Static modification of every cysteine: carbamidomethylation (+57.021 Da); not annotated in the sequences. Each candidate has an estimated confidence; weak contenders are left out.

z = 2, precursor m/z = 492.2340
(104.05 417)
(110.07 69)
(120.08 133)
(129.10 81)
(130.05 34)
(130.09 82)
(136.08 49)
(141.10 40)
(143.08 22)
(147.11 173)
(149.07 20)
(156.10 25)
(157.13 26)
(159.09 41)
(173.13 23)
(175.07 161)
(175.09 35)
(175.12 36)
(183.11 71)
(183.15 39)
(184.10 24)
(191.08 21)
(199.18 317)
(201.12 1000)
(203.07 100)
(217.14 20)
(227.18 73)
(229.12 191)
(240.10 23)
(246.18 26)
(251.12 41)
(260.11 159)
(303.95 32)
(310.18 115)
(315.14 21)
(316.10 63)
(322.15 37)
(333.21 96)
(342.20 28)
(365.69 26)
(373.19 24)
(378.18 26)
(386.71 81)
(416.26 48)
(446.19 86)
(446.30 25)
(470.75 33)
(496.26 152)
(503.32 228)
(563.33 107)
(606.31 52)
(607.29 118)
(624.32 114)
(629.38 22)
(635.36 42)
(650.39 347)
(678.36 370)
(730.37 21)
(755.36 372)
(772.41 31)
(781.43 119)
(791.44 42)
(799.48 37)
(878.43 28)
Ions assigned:
104.05: imm. M
129.10: y1-H2O+
130.09: y1-NH3+
136.08: imm. Y
147.11: y1+
159.09: imm. W
201.12: a2+
229.12: b2+
260.11: internal MQ
310.18: y2+
315.14: internal QW
373.19: internal LMQ
378.18: y5++
446.19: internal MQW
496.26: y3+
606.31: y4-H2O+
607.29: y4-NH3+
624.32: y4+
755.36: y5+
What it could be:
* DLMQWYK | 0.90
PTMs: none
Molecular formula: C46H66N10O12S
Monoisotopic mass: 982.4582 Da
Precursor mass error: -4.9 ppm
Intensity explained: 50%
Cleavages seen: 5 of 6
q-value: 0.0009
Protein match: Serine/threonine-protein phosphatase 5 (Ppp5c, Q60676)
Protein's organism: Mus musculus
Precursor neutral mass: 982.453 Da
Probable co-eluting peptide: DSMFGISVK [z=2] - b2+ 203.07, y2+ 246.18, y3+ 333.21, y4+ 446.30, y5+ 503.32, y6+ 650.39, y7+ 781.43

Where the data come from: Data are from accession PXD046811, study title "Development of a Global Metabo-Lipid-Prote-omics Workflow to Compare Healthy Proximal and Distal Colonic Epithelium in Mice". Source species: Mus musculus. Conditions of this sample: genotype: wild type; health: healthy. The protein sample was treated with trypsin for digestion. Acquisition: HCD on Q Exactive HF-X.